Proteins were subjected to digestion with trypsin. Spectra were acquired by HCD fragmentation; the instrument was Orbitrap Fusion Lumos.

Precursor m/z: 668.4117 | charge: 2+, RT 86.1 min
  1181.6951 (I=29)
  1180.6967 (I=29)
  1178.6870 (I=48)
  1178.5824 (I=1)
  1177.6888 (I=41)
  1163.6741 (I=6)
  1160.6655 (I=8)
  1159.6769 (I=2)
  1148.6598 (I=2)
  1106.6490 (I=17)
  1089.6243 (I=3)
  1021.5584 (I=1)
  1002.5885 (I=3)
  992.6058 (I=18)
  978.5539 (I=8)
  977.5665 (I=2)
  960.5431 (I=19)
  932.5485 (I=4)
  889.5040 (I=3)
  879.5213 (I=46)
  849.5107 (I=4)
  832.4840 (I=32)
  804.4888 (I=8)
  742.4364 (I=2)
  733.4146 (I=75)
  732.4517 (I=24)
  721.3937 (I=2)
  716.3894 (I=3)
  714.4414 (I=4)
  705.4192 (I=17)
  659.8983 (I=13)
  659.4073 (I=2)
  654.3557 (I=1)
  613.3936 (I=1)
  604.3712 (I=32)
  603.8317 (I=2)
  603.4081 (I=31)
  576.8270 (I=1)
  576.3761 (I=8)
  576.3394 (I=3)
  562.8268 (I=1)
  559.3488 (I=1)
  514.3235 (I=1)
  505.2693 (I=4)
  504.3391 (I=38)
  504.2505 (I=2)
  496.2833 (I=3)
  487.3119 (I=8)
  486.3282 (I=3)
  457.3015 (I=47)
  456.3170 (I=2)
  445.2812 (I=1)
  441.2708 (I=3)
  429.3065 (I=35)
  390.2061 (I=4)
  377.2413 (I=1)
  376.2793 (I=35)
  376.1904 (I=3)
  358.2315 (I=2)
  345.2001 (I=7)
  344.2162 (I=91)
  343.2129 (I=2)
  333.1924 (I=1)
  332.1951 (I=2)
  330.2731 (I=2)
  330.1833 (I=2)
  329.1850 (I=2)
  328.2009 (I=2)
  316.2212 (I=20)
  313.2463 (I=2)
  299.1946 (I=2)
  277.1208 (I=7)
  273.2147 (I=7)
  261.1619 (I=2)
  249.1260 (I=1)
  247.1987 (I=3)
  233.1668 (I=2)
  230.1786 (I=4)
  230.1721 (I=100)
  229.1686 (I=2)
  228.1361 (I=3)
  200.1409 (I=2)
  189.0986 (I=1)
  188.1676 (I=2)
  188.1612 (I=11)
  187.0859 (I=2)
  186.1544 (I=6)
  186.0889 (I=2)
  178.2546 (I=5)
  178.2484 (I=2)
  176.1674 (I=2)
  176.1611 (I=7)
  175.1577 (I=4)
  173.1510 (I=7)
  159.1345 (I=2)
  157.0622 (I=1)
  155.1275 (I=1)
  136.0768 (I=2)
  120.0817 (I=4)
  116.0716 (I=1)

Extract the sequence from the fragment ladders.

The precursor m/z of 668.4117 at charge 2+ translates to a neutral mass of 1334.809 Da.

y series, read from the C-terminus, starting from water plus a proton (19.018):
y1 376.2793: +357.2615 = K(+229.16)
y2 504.3391: +128.0598 = Q
y3 603.4081: +99.0690 = V
y4 732.4517: +129.0436 = E
y5 879.5213: +147.0696 = F
y6 992.6058: +113.0845 = L/I
Gap between the last y ion and the whole peptide (MH+): 343.21 = N with the terminal +229.16

The b-ion series, read from the N-terminus, with a start of 1.007 (one proton):
b1 344.2162: +343.2089 = N with the terminal +229.16
b2 457.3015: +113.0853 = L/I
b3 604.3712: +147.0697 = F
b4 733.4146: +129.0434 = E
b5 832.4840: +99.0694 = V
b6 960.5431: +128.0591 = Q
Between the last b ion and the whole peptide (MH+ - H2O): 357.26 = K(+229.16)

Assigned peptide [+229.1629]-NIFEVQK[+229.1629], theoretical mass 1334.796 Da. The masses do not tell L from I, so that choice is not read from the ladders.

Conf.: 0.99
Peak labels: intact tag at 230.1721, b1 at 344.2162, b4 at 733.4146, b2 at 457.3015, y5 at 879.5213, y2 at 504.3391, y1 at 376.2793, a2 at 429.3065, b3 at 604.3712, b5 at 832.4840, y3 at 603.4081, y4 at 732.4517, a1 at 316.2212, b6 at 960.5431, y6 at 992.6058, a4 at 705.4192, prec-NH3^2 at 659.8983, a3 at 576.3761, a5 at 804.4888, y2-NH3 at 487.3119, internal FE at 277.1208, y4-H2O at 714.4414, a6 at 932.5485, imm. F at 120.0817, internal IFE at 390.2061, b4-NH3 at 716.3894, y2-H2O at 486.3282, internal VQ at 228.1361, internal FEV at 376.1904, internal IF at 261.1619, prec-H2O^2 at 659.4073, internal IF-CO at 233.1668, internal VQ-CO at 200.1409, internal FEVQ at 504.2505, internal FE-CO at 249.1260